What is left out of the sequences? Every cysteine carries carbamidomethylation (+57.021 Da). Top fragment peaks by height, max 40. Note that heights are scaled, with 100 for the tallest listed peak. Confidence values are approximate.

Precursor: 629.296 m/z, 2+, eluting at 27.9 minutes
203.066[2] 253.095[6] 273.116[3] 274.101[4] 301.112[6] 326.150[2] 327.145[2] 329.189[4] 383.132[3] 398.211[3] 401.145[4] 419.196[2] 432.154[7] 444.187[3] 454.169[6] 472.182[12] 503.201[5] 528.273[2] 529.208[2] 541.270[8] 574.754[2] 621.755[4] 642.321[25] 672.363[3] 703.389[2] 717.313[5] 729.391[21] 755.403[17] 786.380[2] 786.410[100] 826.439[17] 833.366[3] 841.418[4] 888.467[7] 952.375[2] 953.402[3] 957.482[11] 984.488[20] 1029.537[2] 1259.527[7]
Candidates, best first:
- DGGAMAITPDGPR (0.99)
Modified residues: none
Molecular formula: C51H84N16O19S
Matched intensity: 31%
Taxon: Caulobacter vibrioides
Measured neutral mass: 1256.577 Da
Explained peaks:
203.066[2](unassigned) 253.095[6](unassigned) 273.116[3](a4) 274.101[4](unassigned) 301.112[6](b4) 326.150[2](unassigned) 327.145[2](unassigned) 329.189[4](y3) 383.132[3](unassigned) 398.211[3](unassigned) 401.145[4](unassigned) 419.196[2](unassigned) 432.154[7](b5) 444.187[3](unassigned) 454.169[6](unassigned) 472.182[12](unassigned) 503.201[5](b6) 528.273[2](unassigned) 529.208[2](unassigned) 541.270[8](y5) 574.754[2](unassigned) 621.755[4](unassigned) 642.321[25](y6) 672.363[3](unassigned) 703.389[2](unassigned) 717.313[5](b8) 729.391[21](unassigned) 755.403[17](y7) 786.380[2](unassigned) 786.410[100](unassigned) 826.439[17](y8) 833.366[3](unassigned) 841.418[4](unassigned) 888.467[7](unassigned) 952.375[2](unassigned) 953.402[3](unassigned) 957.482[11](y9) 984.488[20](unassigned) 1029.537[2](unassigned) 1259.527[7](unassigned)

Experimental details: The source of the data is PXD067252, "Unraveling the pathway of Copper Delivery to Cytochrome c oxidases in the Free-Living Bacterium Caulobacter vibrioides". Sample source (organism): Caulobacter vibrioides NA1000. Sample details: strain: NA1000; material: whole cells. Proteins were digested with trypsin. The experiment used timsTOF Pro as its mass spectrometer.